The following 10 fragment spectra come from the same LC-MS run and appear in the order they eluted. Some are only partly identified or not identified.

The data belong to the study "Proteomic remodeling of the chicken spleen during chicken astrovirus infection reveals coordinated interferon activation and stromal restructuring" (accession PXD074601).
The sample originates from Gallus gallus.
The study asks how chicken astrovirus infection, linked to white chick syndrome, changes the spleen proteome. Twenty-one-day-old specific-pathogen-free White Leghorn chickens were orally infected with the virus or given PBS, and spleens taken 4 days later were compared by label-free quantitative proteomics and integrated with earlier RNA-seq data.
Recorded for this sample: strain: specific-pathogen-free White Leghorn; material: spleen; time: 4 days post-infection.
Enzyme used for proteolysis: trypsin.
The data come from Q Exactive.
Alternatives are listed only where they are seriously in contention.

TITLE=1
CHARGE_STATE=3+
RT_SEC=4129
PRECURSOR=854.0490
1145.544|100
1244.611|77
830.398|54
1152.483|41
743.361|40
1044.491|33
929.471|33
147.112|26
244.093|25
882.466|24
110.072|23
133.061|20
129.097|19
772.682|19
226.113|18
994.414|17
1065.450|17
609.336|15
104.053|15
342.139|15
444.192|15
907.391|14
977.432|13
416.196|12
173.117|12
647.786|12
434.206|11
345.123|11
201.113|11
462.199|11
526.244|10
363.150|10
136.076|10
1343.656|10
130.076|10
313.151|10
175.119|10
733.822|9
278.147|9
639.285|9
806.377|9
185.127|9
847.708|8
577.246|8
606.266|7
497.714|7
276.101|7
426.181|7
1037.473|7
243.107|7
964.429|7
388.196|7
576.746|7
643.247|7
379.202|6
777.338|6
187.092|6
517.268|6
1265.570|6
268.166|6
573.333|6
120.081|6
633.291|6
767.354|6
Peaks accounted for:
mz,ion
147.112,y1
379.202,y3
639.285,y5
907.391,y7
994.414,y8
497.714,y8^2+
1065.450,y9
1152.483,y10
576.746,y10^2+
1265.570,y11
633.291,y11^2+
733.822,y13^2+
977.432,y18^2+
772.682,y21^3+
244.093,b2
606.266,b5
806.377,b7
647.786,b12^2+
313.151,a3
847.708,prec-H2O^3+
104.053,immonium M
110.072,immonium H
577.246,y10^2+ iso1
Plausible peptides: {"DQPQHTVTADNSLSASHMEMTMK via the M+1 peak": "confident"}
Chemical formula: C103H167N31O39S3
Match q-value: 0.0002

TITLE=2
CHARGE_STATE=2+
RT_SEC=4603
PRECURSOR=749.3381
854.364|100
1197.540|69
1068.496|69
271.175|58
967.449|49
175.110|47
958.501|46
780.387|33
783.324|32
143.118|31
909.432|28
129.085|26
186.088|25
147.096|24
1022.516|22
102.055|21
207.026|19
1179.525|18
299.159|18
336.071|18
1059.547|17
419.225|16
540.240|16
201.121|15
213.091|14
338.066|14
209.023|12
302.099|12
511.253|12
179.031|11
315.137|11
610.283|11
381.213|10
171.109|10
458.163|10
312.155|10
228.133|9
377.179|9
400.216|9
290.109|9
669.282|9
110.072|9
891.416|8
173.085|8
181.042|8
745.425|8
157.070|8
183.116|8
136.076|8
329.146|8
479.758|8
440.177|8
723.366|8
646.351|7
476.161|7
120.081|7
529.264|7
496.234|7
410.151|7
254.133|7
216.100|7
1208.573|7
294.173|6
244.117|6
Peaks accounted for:
mz,ion
381.213,y3
496.234,y4
610.283,y5
723.366,y6
780.387,y7
909.432,y8
1022.516,y9
1208.573,y11
476.161,b5
891.416,y8-H2O
102.055,immonium E
120.081,immonium F
Plausible peptides: {"SSN(deam)GEIEGLNDSFK": "fairly confident"}
Chemical formula: C62H96N16O27
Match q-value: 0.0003

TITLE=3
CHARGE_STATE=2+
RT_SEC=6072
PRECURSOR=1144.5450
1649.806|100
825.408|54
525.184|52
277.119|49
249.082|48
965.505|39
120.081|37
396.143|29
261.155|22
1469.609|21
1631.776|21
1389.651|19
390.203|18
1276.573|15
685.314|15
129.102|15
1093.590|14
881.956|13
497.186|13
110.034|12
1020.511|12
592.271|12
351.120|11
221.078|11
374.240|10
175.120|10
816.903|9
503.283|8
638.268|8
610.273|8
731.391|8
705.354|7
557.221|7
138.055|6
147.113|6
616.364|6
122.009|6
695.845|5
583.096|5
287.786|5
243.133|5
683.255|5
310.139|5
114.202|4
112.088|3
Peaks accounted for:
mz,ion
147.113,y1
261.155,y2
374.240,y3
503.283,y4
616.364,y5
731.391,y6
965.505,y8
1093.590,y9
1649.806,y14
825.408,y14^2+
881.956,y15^2+
396.143,b3
525.184,b4
638.268,b5
129.102,y1-H2O
1631.776,y14-H2O
816.903,y14-NH3^2+
122.009,a1
221.078,a2
497.186,a4
610.273,a5
243.133,int. EL
277.119,int. FE
390.203,int. FEL
557.221,int. PTEND
592.271,int. PHDIE
685.314,int. PTENDK
705.354,int. PHDIEI
120.081,immonium F
Plausible peptides: {"C(mmts)VFELPTENDKPHDIEINK via the M+1 peak": "confident"}
Chemical formula: C99H155N25O33S2
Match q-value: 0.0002

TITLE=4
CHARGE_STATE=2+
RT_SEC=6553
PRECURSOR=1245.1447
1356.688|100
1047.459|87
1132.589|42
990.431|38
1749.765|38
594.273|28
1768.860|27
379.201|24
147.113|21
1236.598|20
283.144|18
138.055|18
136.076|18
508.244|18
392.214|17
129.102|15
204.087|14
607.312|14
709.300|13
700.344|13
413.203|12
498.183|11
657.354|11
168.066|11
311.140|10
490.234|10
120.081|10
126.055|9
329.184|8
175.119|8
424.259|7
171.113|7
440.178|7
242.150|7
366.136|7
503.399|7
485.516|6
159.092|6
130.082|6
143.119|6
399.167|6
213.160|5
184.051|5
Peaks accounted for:
mz,ion
147.113,y1
379.201,y3
508.244,y4
607.312,y5
1132.589,y10
171.113,b2
242.150,b3
329.184,b4
657.354,b7
1356.688,b13
129.102,y1-H2O
490.234,y4-H2O
424.259,b5-H2O
143.119,a2
213.160,int. IV
413.203,int. DPTV
700.344,int. PYRPAD
136.076,immonium Y
Plausible peptides: {"AVASLNTPYRPADPTVDIVETMK via the M+1 peak": "fairly confident"}
Chemical formula: C109H178N28O36S
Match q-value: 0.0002

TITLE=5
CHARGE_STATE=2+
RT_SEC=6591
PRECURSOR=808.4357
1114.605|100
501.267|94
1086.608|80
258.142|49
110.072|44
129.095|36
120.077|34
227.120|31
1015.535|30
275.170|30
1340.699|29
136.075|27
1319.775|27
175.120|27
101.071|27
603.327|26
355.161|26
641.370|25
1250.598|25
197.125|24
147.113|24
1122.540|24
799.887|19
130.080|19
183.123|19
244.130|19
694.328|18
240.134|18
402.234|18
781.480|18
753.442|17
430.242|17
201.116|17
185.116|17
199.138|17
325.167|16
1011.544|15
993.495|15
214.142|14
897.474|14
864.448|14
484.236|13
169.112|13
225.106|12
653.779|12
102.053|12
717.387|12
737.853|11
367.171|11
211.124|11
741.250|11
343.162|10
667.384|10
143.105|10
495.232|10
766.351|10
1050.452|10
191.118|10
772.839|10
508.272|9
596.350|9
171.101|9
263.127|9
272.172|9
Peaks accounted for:
mz,ion
147.113,y1
275.170,y2
501.267,y4
641.370,y11^2+
603.327,b5
1015.535,b9
508.272,b9^2+
1114.605,b10
1340.699,b12
258.142,y2-NH3
484.236,y4-NH3
191.118,a2
1086.608,a10
355.161,int. PEQ
101.071,immonium Q
Plausible peptides: {"AFDLRPPFAVPEQK via the M+1 peak": "leaning"}

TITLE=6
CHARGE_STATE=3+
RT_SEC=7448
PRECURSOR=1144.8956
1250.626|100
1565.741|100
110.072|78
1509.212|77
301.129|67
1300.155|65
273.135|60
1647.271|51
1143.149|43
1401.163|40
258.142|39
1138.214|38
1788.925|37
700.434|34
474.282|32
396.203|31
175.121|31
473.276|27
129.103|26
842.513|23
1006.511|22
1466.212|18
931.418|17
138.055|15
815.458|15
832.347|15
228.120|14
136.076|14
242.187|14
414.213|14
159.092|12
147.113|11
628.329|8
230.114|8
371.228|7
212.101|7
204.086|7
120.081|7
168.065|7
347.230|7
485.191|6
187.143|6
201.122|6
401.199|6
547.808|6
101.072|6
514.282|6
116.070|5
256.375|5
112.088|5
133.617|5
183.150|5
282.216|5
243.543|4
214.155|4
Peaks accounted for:
mz,ion
175.121,y1
842.513,y7
547.808,y9^2+
1250.626,y21^2+
1300.155,y22^2+
1401.163,y24^2+
1509.212,y26^2+
1565.741,y27^2+
1647.271,y28^2+
301.129,b2
414.213,b3
832.347,b7
931.418,b8
396.203,b3-H2O
273.135,a2
1138.214,prec-H2O^3+
201.122,int. LS
101.072,immonium Q
110.072,immonium H
112.088,immonium R-NH3
120.081,immonium F
136.076,immonium Y
Plausible peptides: {"HYLSESDVPITNQNSLC(mmts)IFEHDTSLPLRR via the M+2 peak": "fairly confident"}
Chemical formula: C148H232N42O48S2
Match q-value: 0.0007

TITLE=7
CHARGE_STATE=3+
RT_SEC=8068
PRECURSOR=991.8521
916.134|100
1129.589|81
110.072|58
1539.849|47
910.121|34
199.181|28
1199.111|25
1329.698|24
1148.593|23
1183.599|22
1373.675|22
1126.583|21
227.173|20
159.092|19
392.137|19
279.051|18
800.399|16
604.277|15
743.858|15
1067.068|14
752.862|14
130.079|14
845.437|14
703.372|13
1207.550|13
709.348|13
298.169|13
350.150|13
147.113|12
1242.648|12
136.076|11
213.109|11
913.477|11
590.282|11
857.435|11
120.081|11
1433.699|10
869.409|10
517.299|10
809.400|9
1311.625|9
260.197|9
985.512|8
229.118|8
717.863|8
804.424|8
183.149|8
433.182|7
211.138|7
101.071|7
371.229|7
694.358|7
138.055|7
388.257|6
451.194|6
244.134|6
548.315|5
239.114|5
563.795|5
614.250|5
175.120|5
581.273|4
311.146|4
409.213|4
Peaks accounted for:
mz,ion
147.113,y1
260.197,y2
388.257,y3
517.299,y4
703.372,y5
804.424,y6
1129.589,y9
1242.648,y10
1329.698,y11
1539.849,y13
1067.068,y20^2+
1148.593,y21^2+
1199.111,y22^2+
1373.675,y25^2+
916.134,y25^3+
227.173,b2
1433.699,b14
371.229,y3-NH3
913.477,b18-H2O^2+
1126.583,b22-H2O^2+
199.181,a2
985.512,prec-H2O^3+
229.118,int. DL
239.114,int. HT
451.194,int. PDHT
614.250,int. PDHTY
101.071,immonium Q
110.072,immonium H
136.076,immonium Y
159.092,immonium W
Plausible peptides: {"LLPDHTYGVVSGGHPLSIPDLTWEQLK via the M+1 peak": "confident"}
Chemical formula: C137H210N34O40
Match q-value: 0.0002

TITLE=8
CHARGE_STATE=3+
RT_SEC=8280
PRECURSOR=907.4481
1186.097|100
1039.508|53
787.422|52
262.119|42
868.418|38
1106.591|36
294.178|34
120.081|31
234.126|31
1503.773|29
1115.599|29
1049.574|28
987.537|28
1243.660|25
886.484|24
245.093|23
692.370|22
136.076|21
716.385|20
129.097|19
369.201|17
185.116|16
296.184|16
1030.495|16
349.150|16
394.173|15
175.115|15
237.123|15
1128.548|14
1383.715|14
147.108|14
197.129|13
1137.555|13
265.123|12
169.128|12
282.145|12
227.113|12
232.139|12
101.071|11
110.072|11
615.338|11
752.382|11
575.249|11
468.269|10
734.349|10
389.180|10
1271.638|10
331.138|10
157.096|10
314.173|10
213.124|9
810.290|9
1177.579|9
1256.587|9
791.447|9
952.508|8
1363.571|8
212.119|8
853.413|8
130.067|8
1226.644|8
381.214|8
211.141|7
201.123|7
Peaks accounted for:
mz,ion
232.139,y2
369.201,y3
468.269,y4
615.338,y5
716.385,y6
787.422,y7
886.484,y8
987.537,y9
1115.599,y10
1243.660,y11
1503.773,y13
752.382,y13^2+
1039.508,y18^2+
1186.097,y21^2+
262.119,b2
349.150,b3
868.418,b8
1030.495,y18-H2O^2+
1177.579,y21-NH3^2+
245.093,b2-NH3
331.138,b3-H2O
234.126,a2
197.129,int. PV
201.123,int. TV
282.145,int. SPP
381.214,int. SPPV
389.180,int. PYQ
575.249,int. PEFSN
101.071,immonium Q
110.072,immonium H
120.081,immonium F
136.076,immonium Y
Plausible peptides: {"NFSPPVPEFSNPYQQTVATFVHGR via the M+1 peak": "confident"}
Chemical formula: C125H179N33O36
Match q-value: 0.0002

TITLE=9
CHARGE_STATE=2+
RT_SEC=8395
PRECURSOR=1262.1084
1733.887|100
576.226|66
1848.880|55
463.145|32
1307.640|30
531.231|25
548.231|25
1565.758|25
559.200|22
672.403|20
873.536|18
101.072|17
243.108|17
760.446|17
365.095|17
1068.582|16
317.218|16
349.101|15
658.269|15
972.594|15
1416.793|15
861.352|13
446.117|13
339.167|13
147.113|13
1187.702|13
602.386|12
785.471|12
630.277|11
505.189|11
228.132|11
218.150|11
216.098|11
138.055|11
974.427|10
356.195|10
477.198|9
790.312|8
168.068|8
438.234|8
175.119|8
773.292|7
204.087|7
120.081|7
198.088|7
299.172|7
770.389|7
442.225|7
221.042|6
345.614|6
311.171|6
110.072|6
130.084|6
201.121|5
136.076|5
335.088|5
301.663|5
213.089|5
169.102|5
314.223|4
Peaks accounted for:
mz,ion
147.113,y1
218.150,y2
317.218,y3
602.386,y6
760.446,y8
873.536,y9
972.594,y10
1187.702,y12
1416.793,y14
1733.887,y17
221.042,b2
349.101,b3
463.145,b4
576.226,b5
790.312,b7
130.084,y1-NH3
201.121,y2-NH3
446.117,b4-NH3
559.200,b5-NH3
658.269,b6-NH3
773.292,b7-NH3
548.231,a5
198.088,int. QS-H2O
213.089,int. DP
216.098,int. QS
228.132,int. NL
243.108,int. QN
356.195,int. QNL
505.189,int. C(mmts)QNL
101.072,immonium Q
Plausible peptides: {"AC(mmts)QNLVDPAC(mmts)TQSQVLSAATIVAK": "confident"}
Chemical formula: C104H179N29O35S4
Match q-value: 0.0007

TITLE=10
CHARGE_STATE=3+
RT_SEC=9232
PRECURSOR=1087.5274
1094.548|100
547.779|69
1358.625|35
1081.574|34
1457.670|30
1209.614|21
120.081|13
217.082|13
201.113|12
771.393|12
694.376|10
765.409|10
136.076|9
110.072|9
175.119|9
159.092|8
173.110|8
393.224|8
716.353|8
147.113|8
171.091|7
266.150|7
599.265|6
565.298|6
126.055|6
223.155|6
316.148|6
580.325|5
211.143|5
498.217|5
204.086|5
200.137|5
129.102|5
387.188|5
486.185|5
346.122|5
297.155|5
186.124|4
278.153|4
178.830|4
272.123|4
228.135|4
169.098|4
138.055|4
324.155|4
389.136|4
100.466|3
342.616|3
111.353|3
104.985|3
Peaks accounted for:
mz,ion
175.119,y1
771.393,y7
1094.548,y10
547.779,y10^2+
217.082,b2
316.148,b3
694.376,b7
765.409,b8
169.098,int. PA
211.143,int. LP
266.150,int. PPA
272.123,int. AEA
324.155,int. PPE
Plausible peptides: {"SEVPPALALC(mmts)GDGPAGGEAEALLPPEPETPTAR via the M+2 peak": "tentative"}